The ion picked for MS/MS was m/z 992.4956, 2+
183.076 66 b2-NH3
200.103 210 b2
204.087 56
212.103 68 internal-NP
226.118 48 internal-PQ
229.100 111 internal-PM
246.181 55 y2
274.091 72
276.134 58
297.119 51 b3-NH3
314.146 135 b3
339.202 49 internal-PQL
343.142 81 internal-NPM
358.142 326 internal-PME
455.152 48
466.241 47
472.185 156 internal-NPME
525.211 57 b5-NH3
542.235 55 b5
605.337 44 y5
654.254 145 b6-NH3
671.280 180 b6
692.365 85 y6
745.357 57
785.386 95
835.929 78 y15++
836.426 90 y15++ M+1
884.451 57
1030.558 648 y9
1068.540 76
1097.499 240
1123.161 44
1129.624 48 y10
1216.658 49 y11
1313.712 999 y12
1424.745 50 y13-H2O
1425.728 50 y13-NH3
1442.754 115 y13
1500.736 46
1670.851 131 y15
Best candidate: AQNPMEPSVPQLSLMDVK, confident, 99%
Precursor mass error: -2.0 ppm | Protein: Tumor necrosis factor alpha-induced protein 3 (TNFAIP3, P21580) | Organism: Homo sapiens | Measured neutral mass: 1982.977 Da | Residues whose order the peaks leave open: A1-Q2, P4-M5, P10-L12, L14-D16, V17-K18

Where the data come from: Sample source (organism): Homo sapiens. Virotrap traps protein complexes inside HIV-1 GAG-based virus-like particles released from HEK293T cells, avoiding cell lysis. Particles were purified and analysed by LC-MS/MS for several GAG-bait fusions (A20 with and without TNF, FADD, MYD88, NEMO, RNF41, TANK) against 19 unrelated control experiments. Small-molecule targets were also trapped using a GAG-eDHFR bait with methotrexate-linked simvastatin, tamoxifen or reversine versus DMSO. HEK293T cells expressing GAG-bait fusions plus VSV-G and tagged VSV-G; released virus-like particles purified by single-step antibody capture; proteins digested and analysed by LC-MS/MS on a Q Exactive. Recorded for this sample: strain: HEK293T; material: virus-like particles; genotype: GAG-A20 (TNFAIP3) bait; treatment: TNF stimulation. MS/MS fragmentation: HCD.